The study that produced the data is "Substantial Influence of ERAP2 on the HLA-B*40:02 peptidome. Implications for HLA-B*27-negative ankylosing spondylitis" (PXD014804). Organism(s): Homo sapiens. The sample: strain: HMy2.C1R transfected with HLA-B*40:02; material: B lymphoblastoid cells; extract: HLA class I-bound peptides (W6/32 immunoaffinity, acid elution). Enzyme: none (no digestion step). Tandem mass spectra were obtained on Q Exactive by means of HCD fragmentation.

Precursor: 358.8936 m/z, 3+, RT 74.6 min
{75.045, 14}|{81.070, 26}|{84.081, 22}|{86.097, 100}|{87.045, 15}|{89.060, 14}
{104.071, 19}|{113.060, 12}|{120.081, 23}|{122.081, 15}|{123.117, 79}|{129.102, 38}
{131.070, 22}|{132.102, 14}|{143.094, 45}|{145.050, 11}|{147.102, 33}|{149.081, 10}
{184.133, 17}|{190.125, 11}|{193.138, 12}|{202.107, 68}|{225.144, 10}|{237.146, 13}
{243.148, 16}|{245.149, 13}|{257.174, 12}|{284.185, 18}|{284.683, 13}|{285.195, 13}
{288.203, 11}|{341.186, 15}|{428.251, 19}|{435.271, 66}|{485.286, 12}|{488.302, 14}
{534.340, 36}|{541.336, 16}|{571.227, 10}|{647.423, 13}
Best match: AEKVLVLRF, 0.90; else KVAELVRFL, 0.05
More than one sequence is compatible with the scan.
Chemical formula: C51H87N13O12; Source protein: Thioredoxin-like protein 4B (TXNL4B, Q9NX01); Protein positions: 22-30; Organism: Homo sapiens; Observed mass: 1073.659 Da
Marked peaks under the best match:
86.097  imm L/I
435.271  y3
534.340  y4
120.081  imm F
84.081  imm K-NH3
428.251  b4
541.336  b5
647.423  y5